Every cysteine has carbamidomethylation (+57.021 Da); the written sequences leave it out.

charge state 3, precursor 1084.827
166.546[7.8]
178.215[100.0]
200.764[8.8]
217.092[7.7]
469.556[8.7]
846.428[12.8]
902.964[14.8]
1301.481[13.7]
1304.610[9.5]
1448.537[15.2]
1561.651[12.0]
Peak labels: 846.428 b(13)^2, 902.964 b(14)^2, 1301.481 y(10), 1448.537 y(11), 1561.651 y(12)
Proposed peptides: {"TVYCNVHK[GG]HEPLVLFCESCDTLTCR": "toss-up, 60%", "something unlisted": "toss-up, 40%"}
Measured neutral mass: 3251.459 Da

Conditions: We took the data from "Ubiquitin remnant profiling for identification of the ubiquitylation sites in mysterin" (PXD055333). The sample under study is from Homo sapiens. The sample: strain: HEK293T; material: cells; genotype: mysterin wild type overexpression; extract: K-ε-GG ubiquitin remnant peptide enrichment. Protein cleavage by trypsin. Which instrument and fragmentation? Orbitrap Fusion Lumos and HCD.